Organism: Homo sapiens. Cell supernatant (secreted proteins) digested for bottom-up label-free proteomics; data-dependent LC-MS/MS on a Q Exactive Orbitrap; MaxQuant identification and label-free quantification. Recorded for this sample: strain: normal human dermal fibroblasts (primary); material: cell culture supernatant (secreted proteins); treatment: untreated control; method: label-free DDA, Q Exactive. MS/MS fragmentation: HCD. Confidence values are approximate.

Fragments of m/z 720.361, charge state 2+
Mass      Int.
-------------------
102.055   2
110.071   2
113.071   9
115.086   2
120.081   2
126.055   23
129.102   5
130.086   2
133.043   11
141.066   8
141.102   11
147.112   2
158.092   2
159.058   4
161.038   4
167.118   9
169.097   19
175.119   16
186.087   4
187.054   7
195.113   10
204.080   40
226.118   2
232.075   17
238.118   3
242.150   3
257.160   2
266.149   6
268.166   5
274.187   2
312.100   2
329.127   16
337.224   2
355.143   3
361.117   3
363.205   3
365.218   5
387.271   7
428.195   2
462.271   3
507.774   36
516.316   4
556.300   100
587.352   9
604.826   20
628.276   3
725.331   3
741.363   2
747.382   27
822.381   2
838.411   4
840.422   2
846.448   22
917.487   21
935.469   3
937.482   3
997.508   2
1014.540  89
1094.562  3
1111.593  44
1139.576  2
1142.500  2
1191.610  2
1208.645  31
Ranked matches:
1) C(cam)APPPAVC(cam)AELVR, firm
Modified residues: carbamidomethylation on C1 and carbamidomethylation on C8
Bonds covered: 11 of 12
Observed mass: 1438.707 Da
Annotated peaks: 175.119 [y1], 274.187 [y2], 387.271 [y3], 516.316 [y4], 587.352 [y5], 747.382 [y6], 846.448 [y7], 917.487 [y8], 1014.540 [y9], 507.774 [y9^2+], 1111.593 [y10], 556.300 [y10^2+], 1208.645 [y11], 604.826 [y11^2+], 232.075 [b2], 329.127 [b3], 158.092 [y1-NH3], 257.160 [y2-NH3], 997.508 [y9-NH3], 1094.562 [y10-NH3], 1191.610 [y11-NH3], 133.043 [a1], 204.080 [a2], 141.102 [internal-AP-CO], 167.118 [internal-PP-CO], 169.097 [internal-AP], 195.113 [internal-PP], 266.149 [internal-APP], 268.166 [internal-PAV], 361.117 [internal-C(cam)AE], 363.205 [internal-APPP], 365.218 [internal-PPAV], 428.195 [internal-PAVC(cam)], 462.271 [internal-PPPAV], 628.276 [internal-PAVC(cam)AE], 102.055 [imm. E]